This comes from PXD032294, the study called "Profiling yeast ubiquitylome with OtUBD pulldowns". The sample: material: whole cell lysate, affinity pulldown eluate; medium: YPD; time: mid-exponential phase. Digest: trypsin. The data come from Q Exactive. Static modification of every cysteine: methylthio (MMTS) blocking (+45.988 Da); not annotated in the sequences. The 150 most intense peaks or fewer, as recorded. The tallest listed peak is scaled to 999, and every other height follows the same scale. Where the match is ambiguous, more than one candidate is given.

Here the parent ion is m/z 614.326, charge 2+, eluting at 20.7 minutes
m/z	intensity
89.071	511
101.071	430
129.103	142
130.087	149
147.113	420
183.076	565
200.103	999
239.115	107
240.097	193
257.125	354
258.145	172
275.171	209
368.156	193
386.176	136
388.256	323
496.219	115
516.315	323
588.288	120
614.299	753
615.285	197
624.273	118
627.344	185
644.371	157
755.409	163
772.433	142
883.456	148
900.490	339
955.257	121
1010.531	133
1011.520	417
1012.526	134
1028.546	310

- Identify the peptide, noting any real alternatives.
  1. AQQQQQQLQK	0.99

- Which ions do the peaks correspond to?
  147.113 y1 | 275.171 y2 | 388.256 y3 | 516.315 y4 | 644.371 y5 | 772.433 y6 | 900.490 y7 | 1028.546 y8 | 200.103 b2 | 129.103 y1-H2O | 130.087 y1-NH3 | 258.145 y2-NH3 | 627.344 y5-NH3 | 755.409 y6-NH3 | 883.456 y7-NH3 | 1011.520 y8-NH3 | 183.076 b2-NH3 | 257.125 QQ internal | 101.071 imm. Q | 1012.526 y8-NH3 M+1

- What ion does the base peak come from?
  The annotation at m/z 200.103 is b2, which stands for the first 2 residues (AQ), charge 1+.

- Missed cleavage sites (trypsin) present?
  No missed sites.

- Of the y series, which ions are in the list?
  y1, y2, y3, y4, y5, y6, y7 and y8.